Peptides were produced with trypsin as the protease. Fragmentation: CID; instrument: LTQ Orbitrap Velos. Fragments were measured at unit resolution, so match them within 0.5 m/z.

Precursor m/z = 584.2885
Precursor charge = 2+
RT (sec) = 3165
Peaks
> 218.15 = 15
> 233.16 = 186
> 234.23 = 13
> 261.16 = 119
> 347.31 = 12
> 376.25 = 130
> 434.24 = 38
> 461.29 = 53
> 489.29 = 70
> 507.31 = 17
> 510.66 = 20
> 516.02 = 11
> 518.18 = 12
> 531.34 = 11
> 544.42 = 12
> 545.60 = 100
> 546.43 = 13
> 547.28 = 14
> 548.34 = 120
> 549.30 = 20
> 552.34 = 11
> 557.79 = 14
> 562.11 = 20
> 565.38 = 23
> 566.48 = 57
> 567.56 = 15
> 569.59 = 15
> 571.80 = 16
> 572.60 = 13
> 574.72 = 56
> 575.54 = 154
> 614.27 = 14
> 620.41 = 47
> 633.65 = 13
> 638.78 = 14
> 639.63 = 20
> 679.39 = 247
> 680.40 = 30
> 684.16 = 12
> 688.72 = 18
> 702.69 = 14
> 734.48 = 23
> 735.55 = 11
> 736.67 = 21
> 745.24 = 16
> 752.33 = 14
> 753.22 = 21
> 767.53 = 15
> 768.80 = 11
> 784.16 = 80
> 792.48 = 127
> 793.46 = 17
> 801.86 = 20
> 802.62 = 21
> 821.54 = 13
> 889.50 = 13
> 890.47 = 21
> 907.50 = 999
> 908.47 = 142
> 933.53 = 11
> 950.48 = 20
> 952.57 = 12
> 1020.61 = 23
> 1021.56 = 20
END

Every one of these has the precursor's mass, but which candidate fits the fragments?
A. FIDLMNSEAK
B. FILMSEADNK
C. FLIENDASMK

Answer: A
For the b and y ions, the match counts are 17 for A, 7 for B and 6 for C.

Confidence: 0.99
Ions assigned: a2 at 233.16 | b2 at 261.16 | b3 at 376.25 | y4 at 434.24 | a4 at 461.29 | b4 at 489.29 | y5 at 548.34 | y5 M+1 at 549.30 | p-H2O++ at 575.54 | b5 at 620.41 | y6 at 679.39 | y6 M+1 at 680.40 | b6 at 734.48 | b6 M+1 at 735.55 | y7 at 792.48 | y7 M+1 at 793.46 | y8-NH3 at 890.47 | y8 at 907.50 | y8 M+1 at 908.47 | b8 at 950.48 | y9 at 1020.61 | b9 at 1021.56